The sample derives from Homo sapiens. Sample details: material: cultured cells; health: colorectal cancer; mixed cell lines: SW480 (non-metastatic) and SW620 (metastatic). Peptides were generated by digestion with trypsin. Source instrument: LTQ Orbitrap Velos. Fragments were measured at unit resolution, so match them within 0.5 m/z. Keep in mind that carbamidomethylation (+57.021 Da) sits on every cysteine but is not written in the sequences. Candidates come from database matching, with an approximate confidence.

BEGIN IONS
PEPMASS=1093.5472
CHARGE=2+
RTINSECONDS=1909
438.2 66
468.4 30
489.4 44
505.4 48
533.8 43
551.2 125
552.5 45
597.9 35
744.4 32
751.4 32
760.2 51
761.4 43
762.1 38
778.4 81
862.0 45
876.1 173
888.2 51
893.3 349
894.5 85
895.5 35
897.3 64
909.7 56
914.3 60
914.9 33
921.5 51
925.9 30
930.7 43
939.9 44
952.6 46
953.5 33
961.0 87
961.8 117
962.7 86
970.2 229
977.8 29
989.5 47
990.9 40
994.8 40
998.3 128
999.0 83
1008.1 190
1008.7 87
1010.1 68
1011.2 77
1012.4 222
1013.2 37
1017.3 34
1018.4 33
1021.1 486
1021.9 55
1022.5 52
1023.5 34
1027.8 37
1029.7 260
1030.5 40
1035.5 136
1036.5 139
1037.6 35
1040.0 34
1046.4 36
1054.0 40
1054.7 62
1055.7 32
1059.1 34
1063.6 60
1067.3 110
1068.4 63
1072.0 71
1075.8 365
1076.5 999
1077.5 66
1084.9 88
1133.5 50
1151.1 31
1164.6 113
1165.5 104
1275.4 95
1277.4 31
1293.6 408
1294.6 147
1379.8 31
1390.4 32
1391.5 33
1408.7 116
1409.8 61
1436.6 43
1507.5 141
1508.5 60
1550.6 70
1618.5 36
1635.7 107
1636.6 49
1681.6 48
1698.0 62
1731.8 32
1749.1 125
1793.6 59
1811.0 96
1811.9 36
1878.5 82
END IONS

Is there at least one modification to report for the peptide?
No, nothing to report.

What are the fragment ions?
m/z 489.4: y4
m/z 1035.5: y8
m/z 1164.6: y9
m/z 1293.6: y10
m/z 1408.7: y11
m/z 1507.5: y12
m/z 1635.7: y13
m/z 1749.1: y14
m/z 1008.1: y16(2+)
m/z 1036.5: y17(2+)
m/z 438.2: b4
m/z 551.2: b5
m/z 778.4: b7
m/z 893.3: b8
m/z 1022.5: b9
m/z 1436.6: b12
m/z 1550.6: b13
m/z 1811.0: b15
m/z 970.2: b16(2+)
m/z 1731.8: y14-17
m/z 999.0: y16-18(2+)
m/z 1133.5: b10-18
m/z 1023.5: b9 13C
m/z 1165.5: y9 13C
m/z 1294.6: y10 13C
m/z 1409.8: y11 13C
m/z 1508.5: y12 13C
m/z 1636.6: y13 13C
m/z 1811.9: b15 13C

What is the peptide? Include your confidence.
{"NGHEIKVDEERENFLQTK": "almost certain, 99%"}

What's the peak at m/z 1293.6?
The ion y10 accounts for m/z 1293.6: the last 10 residues (EERENFLQTK), charge 1+.

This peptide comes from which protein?
Large ribosomal subunit protein uL1m (MRPL1, Q9BYD6), residues 239 to 256.